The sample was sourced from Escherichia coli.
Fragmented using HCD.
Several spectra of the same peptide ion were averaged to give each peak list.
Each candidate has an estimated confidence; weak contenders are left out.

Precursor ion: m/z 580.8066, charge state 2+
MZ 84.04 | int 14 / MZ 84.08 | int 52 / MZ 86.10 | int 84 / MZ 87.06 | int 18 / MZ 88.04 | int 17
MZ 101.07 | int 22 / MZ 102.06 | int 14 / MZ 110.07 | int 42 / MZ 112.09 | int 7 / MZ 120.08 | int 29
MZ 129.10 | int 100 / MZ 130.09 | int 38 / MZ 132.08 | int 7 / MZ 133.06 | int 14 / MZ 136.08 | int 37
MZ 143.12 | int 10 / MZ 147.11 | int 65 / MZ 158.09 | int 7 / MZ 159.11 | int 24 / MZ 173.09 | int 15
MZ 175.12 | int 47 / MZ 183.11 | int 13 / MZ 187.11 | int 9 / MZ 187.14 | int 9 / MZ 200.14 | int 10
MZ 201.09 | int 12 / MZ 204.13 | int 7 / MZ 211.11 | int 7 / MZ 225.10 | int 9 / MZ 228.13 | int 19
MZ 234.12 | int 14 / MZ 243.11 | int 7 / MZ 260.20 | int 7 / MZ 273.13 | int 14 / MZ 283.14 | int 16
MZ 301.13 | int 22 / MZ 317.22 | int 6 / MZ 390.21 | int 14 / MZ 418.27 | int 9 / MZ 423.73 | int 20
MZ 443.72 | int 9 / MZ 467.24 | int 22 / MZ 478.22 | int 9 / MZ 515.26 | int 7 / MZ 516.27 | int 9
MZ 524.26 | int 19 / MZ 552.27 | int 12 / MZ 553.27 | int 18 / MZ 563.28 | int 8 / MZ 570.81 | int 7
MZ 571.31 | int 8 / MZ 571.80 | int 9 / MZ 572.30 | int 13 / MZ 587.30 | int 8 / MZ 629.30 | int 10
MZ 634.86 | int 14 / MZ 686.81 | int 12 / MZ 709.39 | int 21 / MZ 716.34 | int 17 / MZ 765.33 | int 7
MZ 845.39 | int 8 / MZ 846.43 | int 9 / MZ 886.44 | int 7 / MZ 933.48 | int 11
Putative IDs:
#1 LNSHYQTGLK (confidence 0.99)
Modifications: none | Monoisotopic mass: 1159.5986 Da | Protein match: Magnesium-transporting ATPase, P-type 1 (mgtA, P0ABB8) | Location: 405-414 | Protein's organism: Escherichia coli | Stretches of unproven order: Y5-Q6
Matched peaks:
MZ 84.04 | int 14 | ann Imm-Q-NH3 / MZ 84.08 | int 52 | ann Imm-K-NH3 / MZ 86.10 | int 84 | ann Imm-L/I / MZ 87.06 | int 18 | ann Imm-N / MZ 88.04 | int 17 | ann none
MZ 101.07 | int 22 | ann Imm-Q / MZ 102.06 | int 14 | ann none / MZ 110.07 | int 42 | ann Imm-H / MZ 112.09 | int 7 | ann none / MZ 120.08 | int 29 | ann none
MZ 129.10 | int 100 | ann y1-H2O / MZ 130.09 | int 38 | ann y1-NH3 / MZ 132.08 | int 7 | ann none / MZ 133.06 | int 14 | ann none / MZ 136.08 | int 37 | ann Imm-Y
MZ 143.12 | int 10 | ann none / MZ 147.11 | int 65 | ann y1 / MZ 158.09 | int 7 | ann none / MZ 159.11 | int 24 | ann none / MZ 173.09 | int 15 | ann none
MZ 175.12 | int 47 | ann none / MZ 183.11 | int 13 | ann none / MZ 187.11 | int 9 | ann none / MZ 187.14 | int 9 | ann none / MZ 200.14 | int 10 | ann a2
MZ 201.09 | int 12 | ann none / MZ 204.13 | int 7 | ann none / MZ 211.11 | int 7 | ann b2-NH3 / MZ 225.10 | int 9 | ann none / MZ 228.13 | int 19 | ann b2
MZ 234.12 | int 14 | ann none / MZ 243.11 | int 7 | ann none / MZ 260.20 | int 7 | ann y2 / MZ 273.13 | int 14 | ann none / MZ 283.14 | int 16 | ann none
MZ 301.13 | int 22 | ann none / MZ 317.22 | int 6 | ann y3 / MZ 390.21 | int 14 | ann none / MZ 418.27 | int 9 | ann y4 / MZ 423.73 | int 20 | ann y7++
MZ 443.72 | int 9 | ann none / MZ 467.24 | int 22 | ann y8++ / MZ 478.22 | int 9 | ann none / MZ 515.26 | int 7 | ann y9-H2O++ / MZ 516.27 | int 9 | ann none
MZ 524.26 | int 19 | ann y9++ / MZ 552.27 | int 12 | ann none / MZ 553.27 | int 18 | ann none / MZ 563.28 | int 8 | ann none / MZ 570.81 | int 7 | ann none
MZ 571.31 | int 8 | ann none / MZ 571.80 | int 9 | ann prec-H2O++ / MZ 572.30 | int 13 | ann prec-NH3++ / MZ 587.30 | int 8 | ann none / MZ 629.30 | int 10 | ann none
MZ 634.86 | int 14 | ann none / MZ 686.81 | int 12 | ann none / MZ 709.39 | int 21 | ann y6 / MZ 716.34 | int 17 | ann none / MZ 765.33 | int 7 | ann none
MZ 845.39 | int 8 | ann none / MZ 846.43 | int 9 | ann none / MZ 886.44 | int 7 | ann none / MZ 933.48 | int 11 | ann y8